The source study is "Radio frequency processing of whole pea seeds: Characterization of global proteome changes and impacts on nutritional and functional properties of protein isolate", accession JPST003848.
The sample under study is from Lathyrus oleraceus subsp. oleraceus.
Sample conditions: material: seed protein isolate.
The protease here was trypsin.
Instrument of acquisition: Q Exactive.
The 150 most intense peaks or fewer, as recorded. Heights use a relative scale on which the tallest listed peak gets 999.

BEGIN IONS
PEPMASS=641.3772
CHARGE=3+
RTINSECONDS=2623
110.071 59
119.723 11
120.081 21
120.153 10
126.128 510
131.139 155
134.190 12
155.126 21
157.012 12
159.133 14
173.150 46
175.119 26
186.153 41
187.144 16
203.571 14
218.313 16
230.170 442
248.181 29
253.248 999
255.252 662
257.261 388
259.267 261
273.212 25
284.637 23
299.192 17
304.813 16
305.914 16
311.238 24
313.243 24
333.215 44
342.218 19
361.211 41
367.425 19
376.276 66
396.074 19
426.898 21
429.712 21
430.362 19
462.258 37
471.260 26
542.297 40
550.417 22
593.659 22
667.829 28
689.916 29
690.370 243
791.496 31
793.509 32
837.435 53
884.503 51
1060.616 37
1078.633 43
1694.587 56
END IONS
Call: [TMT6plex]-MTLDFHTNK[TMT6plex]K[TMT6plex]
P(correct): 90%
Chemical formula: C78[13C]12H147N18[15N]3O22S
Calculated monoisotopic mass: 1921.1064 Da
Cleavages seen: 5 of 9
Annotated peaks: 126.128 tag reporter | 230.170 intact tag | 690.370 b_4 | 131.139 tag reporter | 376.276 y_1 | 110.071 imm. H | 837.435 b_5 | 333.215 a_1 | 361.211 b_1 | 462.258 b_2 | 120.081 imm. F